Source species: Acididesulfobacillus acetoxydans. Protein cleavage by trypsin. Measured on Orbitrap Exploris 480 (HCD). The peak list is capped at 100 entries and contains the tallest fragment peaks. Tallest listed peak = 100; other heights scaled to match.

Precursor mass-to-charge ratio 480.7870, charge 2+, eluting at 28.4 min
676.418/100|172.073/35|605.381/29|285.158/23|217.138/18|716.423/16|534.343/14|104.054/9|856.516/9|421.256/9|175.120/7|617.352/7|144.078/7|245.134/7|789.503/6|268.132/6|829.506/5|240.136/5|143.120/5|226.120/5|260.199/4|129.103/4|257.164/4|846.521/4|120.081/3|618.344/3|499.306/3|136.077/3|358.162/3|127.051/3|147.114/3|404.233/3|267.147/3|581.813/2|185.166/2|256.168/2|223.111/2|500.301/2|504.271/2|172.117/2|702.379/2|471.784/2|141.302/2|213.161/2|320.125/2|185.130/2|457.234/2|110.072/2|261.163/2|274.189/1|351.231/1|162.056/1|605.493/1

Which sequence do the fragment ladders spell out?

Precursor (2+) at m/z 480.7870: neutral mass 959.559 Da.

y ions in order from the C-terminus, measured from water plus a proton (19.018):
y1 175.120: +156.102 = R
y2 274.189: +99.069 = V
y3 421.256: +147.067 = F
y4 534.343: +113.087 = L/I
y5 605.381: +71.038 = A
y6 676.418: +71.037 = A
y7 789.503: +113.085 = L/I
y8 846.521: +57.018 = G
Last y ion to whole peptide (MH+): 114.05 = N

b series (read from the N-terminus; start 1.007, a proton):
b2 172.073: +171.066 = a gap consistent with G + N
b3 285.158: +113.085 = L/I

Answer: the peptide is NGIAAIFVR, with calculated mass 959.555 Da. Telling L from I takes more than these masses.

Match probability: 99%
Assigned peaks:
m/z 676.42: y6
m/z 172.07: b2
m/z 605.38: y5
m/z 285.16: b3
m/z 534.34: y4
m/z 421.26: y3
m/z 175.12: y1
m/z 144.08: a2
m/z 789.50: y7
m/z 268.13: b3-NH3
m/z 257.16: a3
m/z 846.52: y8
m/z 120.08: immonium F
m/z 404.23: y3-NH3
m/z 267.15: b3-H2O
m/z 256.17: internal IAA
m/z 471.78: parent-H2O++
m/z 185.13: internal IA
m/z 261.16: internal IF
m/z 274.19: y2
Probably co-isolated: MLVLEDLK [z=2] - y1 147.11, b2 245.13, y2 260.20, y4 504.27, y5 617.35, y6 716.42, y7 829.51